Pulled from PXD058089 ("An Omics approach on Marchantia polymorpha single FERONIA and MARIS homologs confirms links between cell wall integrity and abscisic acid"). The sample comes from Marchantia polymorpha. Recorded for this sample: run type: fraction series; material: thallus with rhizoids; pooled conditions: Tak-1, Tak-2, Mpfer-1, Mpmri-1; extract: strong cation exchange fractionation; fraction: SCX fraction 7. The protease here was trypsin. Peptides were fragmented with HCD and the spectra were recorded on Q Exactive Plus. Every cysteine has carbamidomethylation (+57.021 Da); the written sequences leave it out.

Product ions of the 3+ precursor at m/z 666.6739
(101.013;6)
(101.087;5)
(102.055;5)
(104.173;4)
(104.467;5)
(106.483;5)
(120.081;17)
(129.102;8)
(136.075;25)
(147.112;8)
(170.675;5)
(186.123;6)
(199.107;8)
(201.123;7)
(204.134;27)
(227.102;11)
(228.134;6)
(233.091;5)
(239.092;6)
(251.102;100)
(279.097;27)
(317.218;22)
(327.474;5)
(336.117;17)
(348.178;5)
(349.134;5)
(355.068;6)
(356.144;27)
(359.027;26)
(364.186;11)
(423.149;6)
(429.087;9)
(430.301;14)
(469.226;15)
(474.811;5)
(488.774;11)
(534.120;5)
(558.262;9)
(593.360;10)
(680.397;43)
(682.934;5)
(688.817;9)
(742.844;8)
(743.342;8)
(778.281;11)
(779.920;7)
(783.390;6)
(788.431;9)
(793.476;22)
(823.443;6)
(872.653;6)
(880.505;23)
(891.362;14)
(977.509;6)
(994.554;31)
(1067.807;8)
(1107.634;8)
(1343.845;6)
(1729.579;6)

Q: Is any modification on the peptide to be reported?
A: Nope.

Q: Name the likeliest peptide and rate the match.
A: DYGSPEELLNSLSYLLGK
Conf.: almost certain, 99%
Alternative assignments: none found

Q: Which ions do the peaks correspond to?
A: 147.112 is y1, 204.134 is y2, 317.218 is y3, 430.301 is y4, 593.360 is y5, 680.397 is y6, 793.476 is y7, 880.505 is y8, 994.554 is y9, 1107.634 is y10, 788.431 is y14^2+, 279.097 is b2, 336.117 is b3, 423.149 is b4, 778.281 is b7, 891.362 is b8, 129.102 is y1-H2O, 186.123 is y2-H2O, 488.774 is y9-H2O^2+, 779.920 is y14-NH3^2+, 823.443 is y15-NH3^2+, 251.102 is a2, 199.107 is PE-CO internal, 201.123 is SL internal, 227.102 is PE internal, 228.134 is LN internal, 356.144 is PEE internal, 364.186 is LSY internal, 469.226 is PEEL internal, 102.055 is imm(E), 136.075 is imm(Y)

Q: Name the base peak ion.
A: m/z 251.102 is a2: the first 2 residues (DY), charge 1+, minus CO.

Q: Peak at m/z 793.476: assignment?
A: m/z 793.476 is y7: the last 7 residues (LSYLLGK), charge 1+.